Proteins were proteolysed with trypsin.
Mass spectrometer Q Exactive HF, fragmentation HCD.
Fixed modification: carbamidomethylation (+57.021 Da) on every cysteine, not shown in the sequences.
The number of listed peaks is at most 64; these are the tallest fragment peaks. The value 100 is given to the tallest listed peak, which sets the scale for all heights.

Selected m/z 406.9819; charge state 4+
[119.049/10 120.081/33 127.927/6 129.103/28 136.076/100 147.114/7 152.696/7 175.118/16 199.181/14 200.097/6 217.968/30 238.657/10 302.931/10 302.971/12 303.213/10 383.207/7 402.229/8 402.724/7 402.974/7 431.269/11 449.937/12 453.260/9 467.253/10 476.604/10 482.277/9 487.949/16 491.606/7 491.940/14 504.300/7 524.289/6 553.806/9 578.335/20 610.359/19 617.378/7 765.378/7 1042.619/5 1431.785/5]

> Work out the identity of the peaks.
[(175.118, "y1 +R"), (303.213, "y2 +K"), (431.269, "y3 +Q"), (578.335, "y4 +F"), (553.806, "y8²⁺"), (610.359, "y9²⁺ +L"), (449.937, "y10³⁺ +K"), (487.949, "y11³⁺ +N"), (402.229, "b6²⁺"), (524.289, "b8²⁺ +PF"), (467.253, "y7-NH3²⁺"), (402.724, "parent-NH3⁴⁺"), (120.081, "immonium F"), (136.076, "immonium Y"), (402.974, "parent-NH3⁴⁺ isotope")]

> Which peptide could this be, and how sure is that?
YNKLRQPFFQKR
Est. probability: 0.99
Other contenders: n/a

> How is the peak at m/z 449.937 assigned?
m/z 449.937, ion y10³⁺, the last 10 residues (KLRQPFFQKR), charge 3+.